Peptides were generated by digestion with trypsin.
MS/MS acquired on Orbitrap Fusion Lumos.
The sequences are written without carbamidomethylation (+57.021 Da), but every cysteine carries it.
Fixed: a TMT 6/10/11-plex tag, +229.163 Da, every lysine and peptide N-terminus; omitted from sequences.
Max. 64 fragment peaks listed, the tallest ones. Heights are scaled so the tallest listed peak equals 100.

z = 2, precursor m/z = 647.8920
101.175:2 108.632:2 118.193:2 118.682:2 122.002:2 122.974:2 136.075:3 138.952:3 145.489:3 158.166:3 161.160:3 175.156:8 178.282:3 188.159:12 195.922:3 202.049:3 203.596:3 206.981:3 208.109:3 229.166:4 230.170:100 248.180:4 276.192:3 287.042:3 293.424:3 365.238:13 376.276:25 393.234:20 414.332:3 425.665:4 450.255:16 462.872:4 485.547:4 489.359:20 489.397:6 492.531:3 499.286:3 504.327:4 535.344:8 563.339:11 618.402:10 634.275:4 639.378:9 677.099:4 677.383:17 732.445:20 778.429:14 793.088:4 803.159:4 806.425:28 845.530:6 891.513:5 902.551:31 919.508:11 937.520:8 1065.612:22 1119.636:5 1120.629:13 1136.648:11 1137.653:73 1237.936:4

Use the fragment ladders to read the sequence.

The 2+ precursor at m/z 647.8920 corresponds to a neutral mass of 1293.769 Da.

y series, C-terminal end first, starting from the mass of water plus a proton (19.018):
y1 376.276: +357.258 = K(+229.16)
y2 489.359: +113.083 = L/I
y3 618.402: +129.043 = E
y4 732.445: +114.043 = N
y5 845.530: +113.085 = L/I
y6 902.551: +57.021 = G
Mass difference, last y ion to MH+: 392.23 = Y with the terminal +229.16

For the b series, read from the N-terminus and start from a proton (1.007):
b1 393.234: +392.227 = Y with the terminal +229.16
b2 450.255: +57.021 = G
b3 563.339: +113.084 = L/I
b4 677.383: +114.044 = N
b5 806.425: +129.042 = E
b6 919.508: +113.083 = L/I
Gap between the last b ion and the whole peptide (MH+, less water): 357.26 = K(+229.16)

Answer: the peptide is YGLNELK, with calculated mass 1293.770 Da. Caveat: nothing in these steps tells L from I.

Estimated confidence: confident
Assignments: Y immonium at 136.075, tag ion at 230.170, a1 at 365.238, y1 at 376.276, b1 at 393.234, b2 at 450.255, y2 at 489.359, a3 at 535.344, b3 at 563.339, y3 at 618.402, precursor-NH3 2+ at 639.378, b4 at 677.383, y4 at 732.445, a5 at 778.429, b5 at 806.425, y5 at 845.530, a6 at 891.513, y6 at 902.551, b6 at 919.508